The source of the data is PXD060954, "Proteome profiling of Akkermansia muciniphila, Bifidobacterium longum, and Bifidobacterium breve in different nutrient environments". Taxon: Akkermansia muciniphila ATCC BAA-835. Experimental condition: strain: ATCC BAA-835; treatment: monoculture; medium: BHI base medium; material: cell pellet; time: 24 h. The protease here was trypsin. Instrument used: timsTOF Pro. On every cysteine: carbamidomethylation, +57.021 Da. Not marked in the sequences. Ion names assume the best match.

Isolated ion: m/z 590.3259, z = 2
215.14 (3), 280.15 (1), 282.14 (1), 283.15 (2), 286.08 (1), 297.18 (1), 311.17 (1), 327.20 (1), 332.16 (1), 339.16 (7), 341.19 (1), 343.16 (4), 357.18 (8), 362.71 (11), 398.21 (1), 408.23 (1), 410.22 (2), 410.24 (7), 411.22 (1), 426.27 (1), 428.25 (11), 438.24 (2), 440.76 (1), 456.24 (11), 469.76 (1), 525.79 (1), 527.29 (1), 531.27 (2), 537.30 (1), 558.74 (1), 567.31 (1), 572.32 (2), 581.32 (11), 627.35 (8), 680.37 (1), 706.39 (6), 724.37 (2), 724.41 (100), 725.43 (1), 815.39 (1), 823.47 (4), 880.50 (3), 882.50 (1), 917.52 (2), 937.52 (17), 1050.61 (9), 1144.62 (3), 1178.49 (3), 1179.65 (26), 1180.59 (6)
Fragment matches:
ion	m/z
y5+	627.35
y6+	724.41
y6++	362.71
y7+	823.47
y8+	880.50
y9+	937.52
y10+	1050.61
b4+	357.18
b5+	456.24
y3-NH3+	408.23
b3-H2O+	282.14
b4-H2O+	339.16
b5-H2O+	438.24
p-H2O++	581.32
p+	1179.65
internal-GGVP	311.17
internal-LGGV	327.20
Best match: ELGGVPTTHIR
Match probability: 0.99
Modified residues: none
Elemental formula: C51H86N16O16
Explained intensity: 74%
Bond coverage: 6 of 10
Species: Akkermansia muciniphila
Precursor neutral mass: 1178.637 Da
Stretches of unproven order: T7-R11